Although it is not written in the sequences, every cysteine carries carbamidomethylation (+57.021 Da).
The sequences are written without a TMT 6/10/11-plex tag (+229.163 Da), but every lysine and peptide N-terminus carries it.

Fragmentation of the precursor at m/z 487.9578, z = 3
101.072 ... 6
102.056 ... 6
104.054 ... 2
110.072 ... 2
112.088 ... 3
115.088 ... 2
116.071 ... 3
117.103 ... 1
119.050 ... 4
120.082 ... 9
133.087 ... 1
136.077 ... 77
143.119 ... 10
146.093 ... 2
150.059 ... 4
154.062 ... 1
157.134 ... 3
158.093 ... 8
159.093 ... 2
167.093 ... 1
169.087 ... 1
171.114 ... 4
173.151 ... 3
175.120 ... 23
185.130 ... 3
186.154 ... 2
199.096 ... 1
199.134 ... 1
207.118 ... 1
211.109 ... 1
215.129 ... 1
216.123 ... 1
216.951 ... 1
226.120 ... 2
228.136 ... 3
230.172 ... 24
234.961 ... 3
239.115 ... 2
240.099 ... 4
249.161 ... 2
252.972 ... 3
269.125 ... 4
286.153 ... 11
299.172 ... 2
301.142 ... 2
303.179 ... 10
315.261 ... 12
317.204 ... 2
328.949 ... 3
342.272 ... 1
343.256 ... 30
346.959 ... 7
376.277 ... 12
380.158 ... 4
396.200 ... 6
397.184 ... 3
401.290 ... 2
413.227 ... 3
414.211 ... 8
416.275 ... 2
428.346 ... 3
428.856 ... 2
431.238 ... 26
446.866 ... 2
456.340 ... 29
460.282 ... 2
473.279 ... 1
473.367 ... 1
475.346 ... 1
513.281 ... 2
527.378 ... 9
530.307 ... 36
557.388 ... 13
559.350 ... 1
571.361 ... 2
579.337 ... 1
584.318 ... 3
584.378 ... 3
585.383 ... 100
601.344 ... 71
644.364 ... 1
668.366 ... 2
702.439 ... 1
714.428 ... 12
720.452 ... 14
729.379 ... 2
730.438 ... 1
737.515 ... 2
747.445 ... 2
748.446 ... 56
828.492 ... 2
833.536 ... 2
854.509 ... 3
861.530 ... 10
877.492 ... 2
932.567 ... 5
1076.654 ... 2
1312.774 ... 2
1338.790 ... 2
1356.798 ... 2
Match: ILEYLAVQQR
Confidence in the match: near certain
PTMs: only the fixed ones; Precursor mass error: -2.6 ppm; Matched intensity: 80%; Protein: Lon protease (lon, Q0KBK2); Species: Cupriavidus necator
Annotation: imm Q at 101.072, imm E at 102.056, imm R-NH3 at 112.088, imm Y at 136.077, internal-AV-CO at 143.119, internal-LA-CO at 157.134, y_1-NH3+ at 158.093, internal-AV at 171.114, y_1+ at 175.120, internal-LA at 185.130, y_3++ at 216.123, internal-VQ at 228.136, tag ion at 230.172, y_2-NH3+ at 286.153, internal-AVQ at 299.172, y_2+ at 303.179, a_1+ at 315.261, b_1+ at 343.256, y_3-H2O+ at 413.227, y_3-NH3+ at 414.211, a_2+ at 428.346, y_3+ at 431.238, b_2+ at 456.340, y_4-NH3+ at 513.281, y_4+ at 530.307, a_3+ at 557.388, y_5-NH3+ at 584.318, b_3+ at 585.383, y_5+ at 601.344, y_6+ at 714.428, a_4+ at 720.452, b_4-H2O+ at 730.438, b_4+ at 748.446, a_5+ at 833.536, b_5+ at 861.530, y_7+ at 877.492, b_6+ at 932.567

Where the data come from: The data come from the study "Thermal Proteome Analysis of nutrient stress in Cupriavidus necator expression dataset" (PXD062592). Sample origin: Cupriavidus necator H16. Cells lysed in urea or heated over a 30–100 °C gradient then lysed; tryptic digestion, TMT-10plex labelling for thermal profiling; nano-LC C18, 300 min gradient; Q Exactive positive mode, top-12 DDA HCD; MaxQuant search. Sample details: strain: H16; material: cells. Peptides were generated by digestion with trypsin. Data acquired on Q Exactive. Peaks come from MaxQuant's processed lists, in which most multiply charged fragments are given as 1+.